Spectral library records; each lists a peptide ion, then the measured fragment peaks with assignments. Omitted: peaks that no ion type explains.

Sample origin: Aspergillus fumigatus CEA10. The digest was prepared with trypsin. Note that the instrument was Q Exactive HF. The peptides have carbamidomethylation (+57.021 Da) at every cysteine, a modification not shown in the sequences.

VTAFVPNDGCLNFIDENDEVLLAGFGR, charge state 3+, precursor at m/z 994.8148
> 120.081|84 (imm. F)
> 145.097|8 (TA-CO internal)
> 158.092|10 (y1-NH3+)
> 173.092|15 (TA internal)
> 173.128|10 (a2+)
> 175.119|23 (y1+)
> 183.113|51 (b2-H2O+)
> 191.117|11 (AF-CO internal)
> 201.122|22 (b2+)
> 212.102|8 (PN internal)
> 215.113|16 (y2-NH3+)
> 219.114|21 (AF internal)
> 219.148|13 (FV-CO internal)
> 227.176|5 (LL internal)
> 228.134|7 (LN internal)
> 229.119|5 (ID internal)
> 230.076|8 (ND internal)
> 232.140|27 (y2+)
> 234.122|7 (NF-CO internal)
> 245.076|14 (DE internal)
> 247.143|15 (FV internal)
> 254.150|82 (b3-H2O+)
> 261.160|5 (FI internal)
> 262.119|7 (NF internal)
> 272.160|29 (b3+)
> 320.159|53 (TAF internal)
> 327.129|16 (PND internal)
> 333.085|5 (DGC internal)
> 341.107|5 (DEN-H2O internal)
> 359.118|9 (DEN internal)
> 375.204|9 (LNF internal)
> 379.207|14 (y3+)
> 384.151|12 (PNDG internal)
> 391.234|60 (a4+)
> 401.218|16 (b4-H2O+)
> 419.230|85 (b4+)
> 436.230|100 (y4+)
> 490.302|20 (a5+)
> 500.285|14 (b5-H2O+)
> 507.267|96 (y5+)
> 518.299|25 (b5+)
> 544.178|17 (PNDGC internal)
> 620.351|68 (y6+)
> 657.268|22 (PNDGCL internal)
> 733.437|77 (y7+)
> 832.506|33 (y8+)
> 943.539|5 (y9-H2O+)
> 961.547|31 (y9+)
> 1076.564|20 (y10+)
> 1190.619|25 (y11+)
> 1301.629|6 (y12-H2O+)
> 1319.649|16 (y12+)
> 1417.664|10 (b13-H2O+)
> 1434.687|50 (y13+)
> 1547.759|15 (y14+)
ID confidence: secure, 99%

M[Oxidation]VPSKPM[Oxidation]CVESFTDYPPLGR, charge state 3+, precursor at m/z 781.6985
> 120.081|20 (imm. F)
> 133.043|2 (imm. C(cam))
> 136.076|16 (imm. Y)
> 157.097|2 (PS-CO internal)
> 167.081|2 (PS-H2O internal)
> 171.113|2 (LG internal)
> 175.119|8 (y1+)
> 183.112|2 (b2-CH4SO+)
> 183.149|3 (PL-CO internal)
> 185.092|4 (PS internal)
> 197.127|2 (VP internal)
> 198.124|2 (SK-H2O internal)
> 201.123|3 (VE-CO internal)
> 207.113|4 (SF-CO internal)
> 211.143|2 (PL internal)
> 216.135|7 (SK internal)
> 217.082|1 (ES internal)
> 219.116|100 (a2+)
> 226.156|2 (KP internal)
> 229.118|1 (VE internal)
> 232.139|5 (y2+)
> 235.109|2 (SF internal)
> 245.097|4 (PM[Oxidation] internal)
> 247.111|16 (b2+)
> 270.170|3 (y5++)
> 295.177|2 (PSK-H2O internal)
> 313.187|11 (PSK internal)
> 345.224|1 (y3+)
> 405.125|3 (PM[Oxidation]C internal)
> 413.185|3 (b4-H2O+)
> 425.248|2 (y4-NH3+)
> 442.278|12 (y4+)
> 504.194|2 (PM[Oxidation]CV internal)
> 522.304|7 (y5-NH3+)
> 539.330|39 (y5+)
> 633.234|5 (PM[Oxidation]CVE internal)
> 702.393|38 (y6+)
> 717.305|2 (PSKPM[Oxidation]C internal)
> 817.418|10 (y7+)
> 918.467|13 (y8+)
> 1065.542|3 (y9+)
> 1152.562|8 (y10+)
> 1281.612|6 (y11+)
> 1540.703|2 (y13+)
ID confidence: secure, 99%

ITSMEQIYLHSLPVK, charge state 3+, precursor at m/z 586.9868
> 129.103|64 (y1-H2O+)
> 130.086|53 (y1-NH3+)
> 136.076|41 (imm. Y)
> 147.113|77 (y1+)
> 187.144|100 (a2+)
> 197.129|44 (b2-H2O+)
> 215.139|36 (b2+)
> 246.181|15 (y2+)
> 284.160|16 (b3-H2O+)
> 320.172|10 (LHS-H2O internal)
> 338.181|20 (LHS internal)
> 343.234|93 (y3+)
> 348.122|22 (SME internal)
> 353.180|8 (EQI-H2O internal)
> 371.190|6 (EQI internal)
> 389.147|20 (MEQ internal)
> 414.217|7 (YLH internal)
> 449.169|8 (TSME internal)
> 456.322|20 (y4+)
> 476.180|10 (SMEQ internal)
> 501.248|11 (YLHS internal)
> 543.349|29 (y5+)
> 662.405|8 (y6-H2O+)
> 680.408|46 (y6+)
> 793.495|25 (y7+)
> 956.555|47 (y8+)
> 1069.637|20 (y9+)
> 1180.664|7 (y10-NH3+)
> 1197.704|9 (y10+)
> 1326.750|9 (y11+)
ID confidence: secure, 99%

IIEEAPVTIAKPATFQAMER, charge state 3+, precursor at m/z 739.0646
> 169.134|25 (PV-CO internal)
> 175.119|6 (y1+)
> 185.128|4 (IA internal)
> 187.142|6 (TI-CO internal)
> 197.128|11 (PV internal)
> 199.180|87 (a2+)
> 200.139|16 (AK internal)
> 215.139|11 (TI internal)
> 227.176|34 (b2+)
> 231.097|7 (EE-CO internal)
> 241.081|8 (EE-H2O internal)
> 243.133|13 (IE internal)
> 259.092|12 (EE internal)
> 268.165|7 (APV internal)
> 280.166|27 (PVT-H2O internal)
> 286.177|5 (TIA internal)
> 298.176|37 (PVT internal)
> 312.117|6 (EEA-H2O internal)
> 330.130|15 (EEA internal)
> 356.219|7 (b3+)
> 369.212|6 (APVT internal)
> 372.176|9 (IEE internal)
> 411.260|13 (PVTI internal)
> 482.296|10 (PVTIA internal)
> 485.260|5 (b4+)
> 610.393|4 (PVTIAK internal)
> 634.296|5 (y5+)
> 781.360|5 (y6+)
> 953.458|5 (y8+)
> 1050.504|100 (y9+)
> 1178.597|19 (y10+)
> 1249.636|25 (y11+)
> 1362.715|6 (y12+)
> 1463.756|11 (y13+)
ID confidence: secure, 99%